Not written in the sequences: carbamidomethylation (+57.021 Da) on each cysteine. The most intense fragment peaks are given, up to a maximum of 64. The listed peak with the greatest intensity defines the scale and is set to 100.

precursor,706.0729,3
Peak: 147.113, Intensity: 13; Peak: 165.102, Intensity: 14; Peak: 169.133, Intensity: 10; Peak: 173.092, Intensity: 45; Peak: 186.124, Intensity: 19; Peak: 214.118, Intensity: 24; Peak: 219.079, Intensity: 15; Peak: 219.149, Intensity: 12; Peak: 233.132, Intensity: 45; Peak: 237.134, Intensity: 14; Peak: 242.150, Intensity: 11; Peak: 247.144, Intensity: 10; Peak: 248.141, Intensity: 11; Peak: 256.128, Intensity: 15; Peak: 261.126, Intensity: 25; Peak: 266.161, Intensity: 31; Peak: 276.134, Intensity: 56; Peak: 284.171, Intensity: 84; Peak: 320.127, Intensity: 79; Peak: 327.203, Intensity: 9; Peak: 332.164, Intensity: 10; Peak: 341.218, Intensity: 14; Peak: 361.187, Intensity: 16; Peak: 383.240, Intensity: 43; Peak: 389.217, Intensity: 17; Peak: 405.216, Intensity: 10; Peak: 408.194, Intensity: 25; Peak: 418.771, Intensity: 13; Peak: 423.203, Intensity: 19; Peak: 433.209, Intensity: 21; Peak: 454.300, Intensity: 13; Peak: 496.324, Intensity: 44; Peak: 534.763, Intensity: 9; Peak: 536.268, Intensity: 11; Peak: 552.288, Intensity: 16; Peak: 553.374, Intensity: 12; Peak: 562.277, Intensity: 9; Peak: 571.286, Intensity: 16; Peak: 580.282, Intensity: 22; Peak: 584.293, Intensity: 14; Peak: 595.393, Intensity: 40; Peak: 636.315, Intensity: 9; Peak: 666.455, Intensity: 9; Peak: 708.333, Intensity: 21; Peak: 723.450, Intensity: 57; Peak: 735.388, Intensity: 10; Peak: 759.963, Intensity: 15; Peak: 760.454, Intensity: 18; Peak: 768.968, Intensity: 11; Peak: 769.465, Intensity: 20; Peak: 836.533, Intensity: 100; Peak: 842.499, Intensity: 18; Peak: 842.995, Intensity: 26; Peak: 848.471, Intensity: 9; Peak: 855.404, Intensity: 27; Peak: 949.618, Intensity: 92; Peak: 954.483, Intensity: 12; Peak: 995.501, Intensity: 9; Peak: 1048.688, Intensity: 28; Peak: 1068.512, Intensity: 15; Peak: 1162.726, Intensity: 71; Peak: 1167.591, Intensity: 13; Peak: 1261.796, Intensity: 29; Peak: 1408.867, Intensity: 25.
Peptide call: TAM(ox)LFQFVNVLLQVLVHK (0.99)
PTMs: oxidation on M3; Theoretical neutral mass: 2115.1915 Da; Mass error: +2.6 ppm; Taxon: Homo sapiens; Observed mass: 2115.197 Da; Order not shown by the fragments: T1-A2
Explained peaks: 147.113 y1; 173.092 b2; 186.124 internal VN-CO; 214.118 internal VN; 219.079 internal AM(ox); 219.149 internal FV-CO; 233.132 internal M(ox)L-CO; 237.134 internal VH; 242.150 internal LQ; 247.144 internal FV; 248.141 internal FQ-CO; 256.128 b3-CH4SO; 261.126 internal M(ox)L; 266.161 y2-H2O; 276.134 internal FQ; 284.171 y2; 320.127 b3; 327.203 internal NVL; 332.164 internal AM(ox)L; 341.218 internal LQV; 361.187 internal FVN; 383.240 y3; 389.217 internal LFQ; 405.216 a4; 408.194 internal M(ox)LF; 418.771 y7(2+); 423.203 internal FQF; 433.209 b4; 454.300 internal VLLQ; 496.324 y4; 552.288 a5; 580.282 b5; 595.393 y5; 708.333 b6; 723.450 y6; 760.454 y13-NH3(2+); 768.968 y13(2+); 769.465 y13(2+) iso1; 836.533 y7; 842.499 y14(2+); 842.995 y14(2+) iso1; 855.404 b7; 949.618 y8; 954.483 b8; 1048.688 y9; 1068.512 b9; 1162.726 y10; 1167.591 b10; 1261.796 y11; 1408.867 y12

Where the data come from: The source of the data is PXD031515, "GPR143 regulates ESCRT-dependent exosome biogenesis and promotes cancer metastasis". The sample is from Homo sapiens. MS/MS acquired on Q Exactive.